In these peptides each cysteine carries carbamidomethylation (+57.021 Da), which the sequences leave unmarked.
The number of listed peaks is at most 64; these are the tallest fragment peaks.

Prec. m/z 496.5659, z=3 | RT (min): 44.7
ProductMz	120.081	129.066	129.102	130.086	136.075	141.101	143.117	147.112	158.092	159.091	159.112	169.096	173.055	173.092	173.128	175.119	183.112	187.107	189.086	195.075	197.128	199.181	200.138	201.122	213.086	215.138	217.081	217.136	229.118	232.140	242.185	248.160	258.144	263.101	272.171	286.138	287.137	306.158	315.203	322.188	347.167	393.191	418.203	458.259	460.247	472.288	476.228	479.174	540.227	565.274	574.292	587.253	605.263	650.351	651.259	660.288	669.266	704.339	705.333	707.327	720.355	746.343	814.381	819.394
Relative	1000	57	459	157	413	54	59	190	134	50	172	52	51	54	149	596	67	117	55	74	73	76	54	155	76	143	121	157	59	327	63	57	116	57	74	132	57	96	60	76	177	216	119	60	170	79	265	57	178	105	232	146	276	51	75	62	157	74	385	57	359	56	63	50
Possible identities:
#1 KLSEFDVEM(+15.99)SMR, probability 99%
PTMs: oxidation on M9; Formula: C62H102N16O22S2; Cleavages seen: 8 of 11; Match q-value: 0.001; Organism: Mus musculus; Order not fixed by the main ion series: K1-L2, S3-E4, F5-D6
Peak labels: [(120.08, "imm. F"), (175.12, "y1+"), (720.36, "b6+"), (476.23, "y4-CH4SO+"), (393.19, "y3+"), (540.23, "y4+"), (669.27, "y5+"), (158.09, "y1-NH3+"), (306.16, "y2+"), (651.26, "y5-H2O+"), (704.34, "y6-CH4SO+"), (242.19, "b2+"), (458.26, "b4+"), (479.17, "SEFD internal")]

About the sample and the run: Organism: Mus musculus. Protease used: trypsin. Tandem mass spectra were obtained on Q Exactive HF by means of HCD fragmentation.